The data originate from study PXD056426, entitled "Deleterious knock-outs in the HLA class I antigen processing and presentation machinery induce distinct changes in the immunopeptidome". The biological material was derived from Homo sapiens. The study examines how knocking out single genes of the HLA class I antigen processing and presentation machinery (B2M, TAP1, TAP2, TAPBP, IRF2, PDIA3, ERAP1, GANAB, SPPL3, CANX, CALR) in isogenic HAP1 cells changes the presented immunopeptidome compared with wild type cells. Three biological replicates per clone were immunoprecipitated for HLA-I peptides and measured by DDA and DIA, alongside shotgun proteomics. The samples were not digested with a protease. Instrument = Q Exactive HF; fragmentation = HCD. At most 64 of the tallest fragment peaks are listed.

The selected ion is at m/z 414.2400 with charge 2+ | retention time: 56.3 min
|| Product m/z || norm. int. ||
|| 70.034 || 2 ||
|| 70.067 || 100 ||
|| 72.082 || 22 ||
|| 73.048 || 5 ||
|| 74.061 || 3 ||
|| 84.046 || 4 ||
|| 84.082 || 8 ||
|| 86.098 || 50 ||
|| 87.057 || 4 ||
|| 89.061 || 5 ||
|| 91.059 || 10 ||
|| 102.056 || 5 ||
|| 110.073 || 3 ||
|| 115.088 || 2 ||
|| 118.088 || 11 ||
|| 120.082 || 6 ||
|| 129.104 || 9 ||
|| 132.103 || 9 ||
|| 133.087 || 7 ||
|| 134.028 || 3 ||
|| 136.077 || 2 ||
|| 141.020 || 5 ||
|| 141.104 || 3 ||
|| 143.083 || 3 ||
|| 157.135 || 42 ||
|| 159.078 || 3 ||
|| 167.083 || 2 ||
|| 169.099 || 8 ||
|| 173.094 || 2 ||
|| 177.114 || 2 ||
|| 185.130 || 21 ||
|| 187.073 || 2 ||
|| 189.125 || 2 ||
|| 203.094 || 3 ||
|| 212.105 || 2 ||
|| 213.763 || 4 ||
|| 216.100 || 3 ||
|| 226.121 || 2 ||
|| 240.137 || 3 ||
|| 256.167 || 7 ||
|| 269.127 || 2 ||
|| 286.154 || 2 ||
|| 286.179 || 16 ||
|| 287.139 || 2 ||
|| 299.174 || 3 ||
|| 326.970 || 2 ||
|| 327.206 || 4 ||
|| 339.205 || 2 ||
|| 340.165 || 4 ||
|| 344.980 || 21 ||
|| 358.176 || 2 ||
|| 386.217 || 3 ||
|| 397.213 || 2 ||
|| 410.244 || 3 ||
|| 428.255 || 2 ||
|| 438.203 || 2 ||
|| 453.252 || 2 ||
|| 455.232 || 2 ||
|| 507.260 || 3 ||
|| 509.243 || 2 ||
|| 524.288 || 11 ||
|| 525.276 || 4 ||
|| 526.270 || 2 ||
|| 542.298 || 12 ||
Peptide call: ALAATNPAV
Certainty: almost certain, 99%
Runners-up: none in contention
Chemical formula: C36H62N10O12; Share of listed intensity explained: 69%; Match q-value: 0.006; Source protein: Cytoskeleton-associated protein 5 (CKAP5, Q14008); Organism: Homo sapiens; Precursor neutral mass: 826.465 Da; Residues whose order the peaks leave open: A1-L2
Identified fragments: 70.067 [immonium P]; 72.082 [immonium V]; 74.061 [immonium T]; 86.098 [immonium L/I]; 87.057 [immonium N]; 115.088 [int(AA-CO)]; 118.088 [y1]; 141.104 [int(PA-CO)]; 143.083 [int(AA)]; 157.135 [a2]; 169.099 [int(PA)]; 173.094 [int(AT)]; 185.130 [b2]; 189.125 [y2]; 212.105 [int(NP)]; 216.100 [int(TN)]; 256.167 [b3]; 269.127 [int(ATN-H2O)]; 286.179 [y3]; 287.139 [int(ATN)]; 327.206 [b4]; 358.176 [int(AATN)]; 410.244 [b5-H2O]; 428.255 [b5]; 524.288 [b6-H2O]; 525.276 [b6-NH3]; 542.298 [b6]